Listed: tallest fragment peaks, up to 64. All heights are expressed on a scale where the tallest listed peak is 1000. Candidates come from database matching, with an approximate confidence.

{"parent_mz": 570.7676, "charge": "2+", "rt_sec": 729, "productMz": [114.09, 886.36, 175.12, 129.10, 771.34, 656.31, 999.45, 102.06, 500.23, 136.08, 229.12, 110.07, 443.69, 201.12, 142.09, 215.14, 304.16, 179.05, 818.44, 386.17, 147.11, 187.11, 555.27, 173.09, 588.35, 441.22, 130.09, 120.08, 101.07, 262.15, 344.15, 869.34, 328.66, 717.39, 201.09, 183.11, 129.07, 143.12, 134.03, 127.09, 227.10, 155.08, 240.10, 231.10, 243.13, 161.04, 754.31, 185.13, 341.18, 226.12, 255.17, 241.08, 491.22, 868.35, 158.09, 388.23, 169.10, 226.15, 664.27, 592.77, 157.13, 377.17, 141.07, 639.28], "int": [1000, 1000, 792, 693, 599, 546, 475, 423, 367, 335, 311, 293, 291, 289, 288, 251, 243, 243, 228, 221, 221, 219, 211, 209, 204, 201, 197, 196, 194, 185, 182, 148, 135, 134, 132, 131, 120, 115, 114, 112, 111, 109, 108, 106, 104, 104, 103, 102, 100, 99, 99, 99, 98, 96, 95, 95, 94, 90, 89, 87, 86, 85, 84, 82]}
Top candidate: [+42.0106]-VLDDTNHER, firm, 99%
Theoretical neutral mass: 1139.5207 Da
Bond coverage: 8 of 8
Neutral mass: 1139.521 Da
Order not shown by the fragments: none
Matched peaks: 175.12 is y1, 304.16 is y2, 441.22 is y3, 555.27 is y4, 656.31 is y5, 328.66 is y5++, 771.34 is y6, 386.17 is y6++, 886.36 is y7, 443.69 is y7++, 999.45 is y8, 500.23 is y8++, 142.09 is b1, 255.17 is b2, 158.09 is y1-NH3, 639.28 is y5-NH3, 754.31 is y6-NH3, 377.17 is y6-H2O++, 868.35 is y7-H2O, 869.34 is y7-NH3, 491.22 is y8-H2O++, 114.09 is a1, 201.12 is int LD-CO, 229.12 is int LD, 344.15 is int LDD, 102.06 is immonium E, 110.07 is immonium H

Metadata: Organism: Homo sapiens. Sample conditions: run type: fraction series; material: post-mortem brain tissue; clinical group: dementia; fraction: ERLIC fraction 11. Dissociation method: HCD.